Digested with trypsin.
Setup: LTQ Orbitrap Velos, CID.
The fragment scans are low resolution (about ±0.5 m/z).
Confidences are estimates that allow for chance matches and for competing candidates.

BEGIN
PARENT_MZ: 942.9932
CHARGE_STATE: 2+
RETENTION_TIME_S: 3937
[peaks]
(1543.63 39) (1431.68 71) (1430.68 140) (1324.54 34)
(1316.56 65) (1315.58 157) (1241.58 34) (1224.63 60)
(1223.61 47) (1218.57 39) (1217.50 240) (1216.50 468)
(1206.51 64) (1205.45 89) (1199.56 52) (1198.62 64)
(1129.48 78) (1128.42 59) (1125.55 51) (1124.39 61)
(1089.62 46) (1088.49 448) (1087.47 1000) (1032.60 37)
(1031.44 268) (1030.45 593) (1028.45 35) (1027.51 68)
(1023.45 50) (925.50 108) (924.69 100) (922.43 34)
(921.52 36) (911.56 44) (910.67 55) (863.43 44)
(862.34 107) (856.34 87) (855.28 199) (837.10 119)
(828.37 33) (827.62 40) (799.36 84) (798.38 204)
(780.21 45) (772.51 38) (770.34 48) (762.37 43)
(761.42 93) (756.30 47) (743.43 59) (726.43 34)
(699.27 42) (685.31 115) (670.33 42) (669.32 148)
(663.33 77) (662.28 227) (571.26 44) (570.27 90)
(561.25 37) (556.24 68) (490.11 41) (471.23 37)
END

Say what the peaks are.
490.11 y4
561.25 y5 +A
662.28 y6 +T
761.42 y7 +V
862.34 y8 +T
1030.45 y10 +PA
1087.47 y11 +G
1216.50 y12 +E
1315.58 y13 +V
1430.68 y14 +D
1543.63 y15 +L
772.51 y15^2+
837.10 y16^2+ +E
570.27 b5
669.32 b6 +V
798.38 b7 +E
855.28 b8 +G
1023.45 b10 +PA
1124.39 b11 +T
1223.61 b12 +V
1324.54 b13 +T
1198.62 y12-H2O
1205.45 b12-H2O
770.34 a7
571.26 b5 isotope
663.33 y6 isotope
670.33 b6 isotope
762.37 y7 isotope
799.36 b7 isotope
856.34 b8 isotope
863.43 y8 isotope
1031.44 y10 isotope
1088.49 y11 isotope
1125.55 b11 isotope
1206.51 b12-H2O isotope
1217.50 y12 isotope
1316.56 y13 isotope
1431.68 y14 isotope

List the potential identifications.
1. VIELDVEGPATVTADDLK [0.99]

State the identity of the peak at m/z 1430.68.
Assignment for m/z 1430.68: y14, i.e. the last 14 residues (DVEGPATVTADDLK), charge 1+.